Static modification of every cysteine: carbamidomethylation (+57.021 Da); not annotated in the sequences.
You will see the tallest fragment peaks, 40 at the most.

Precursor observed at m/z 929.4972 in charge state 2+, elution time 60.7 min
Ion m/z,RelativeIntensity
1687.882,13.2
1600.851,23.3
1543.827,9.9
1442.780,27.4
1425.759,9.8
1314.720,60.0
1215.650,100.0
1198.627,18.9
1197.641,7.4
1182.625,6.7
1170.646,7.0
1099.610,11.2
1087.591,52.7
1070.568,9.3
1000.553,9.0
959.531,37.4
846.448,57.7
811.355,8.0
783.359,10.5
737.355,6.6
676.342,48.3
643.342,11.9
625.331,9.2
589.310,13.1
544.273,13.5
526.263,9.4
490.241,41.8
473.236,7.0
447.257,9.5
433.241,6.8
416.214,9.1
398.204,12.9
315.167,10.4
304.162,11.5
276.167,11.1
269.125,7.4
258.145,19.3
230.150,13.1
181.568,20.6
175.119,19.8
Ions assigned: 175.119 = y1 +R, 304.162 = y2 +E, 490.241 = y3 +W, 589.310 = y4 +V, 676.342 = y5 +S, 846.448 = y6 +K[Acetyl], 959.531 = y7 +I, 1087.591 = y8 +Q, 1215.650 = y9 +Q, 1314.720 = y10 +V, 1442.780 = y11 +Q, 1543.827 = y12 +T, 1600.851 = y13 +G, 1687.882 = y14 +S, 258.145 = b2 +K[Acetyl]S, 315.167 = b3 +G, 416.214 = b4 +T, 544.273 = b5 +Q, 643.342 = b6 +V, 1070.568 = y8-NH3, 1197.641 = y9-H2O, 1198.627 = y9-NH3, 1425.759 = y11-NH3, 398.204 = b4-H2O, 526.263 = b5-H2O, 625.331 = b6-H2O, 230.150 = a2
Suggested sequence: K[Acetyl]SGTQVQQIK[Acetyl]SVWER (confidence 90%)
Formula: C81H132N24O26
Monoisotopic mass: 1856.9745 Da
Backbone bonds with an ion: 14 of 14
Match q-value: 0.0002
From protein: Pumilio homology domain family member 6 (PUF6, Q04373)
Residues: 119-133
Species: Saccharomyces cerevisiae
Observed mass: 1856.980 Da

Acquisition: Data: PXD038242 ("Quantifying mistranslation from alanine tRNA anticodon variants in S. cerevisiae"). The analysed material came from Saccharomyces cerevisiae. The sample: material: cells; medium: medium lacking leucine and uracil. Digested with trypsin. Fragment spectra were generated by HCD and measured on Orbitrap Eclipse.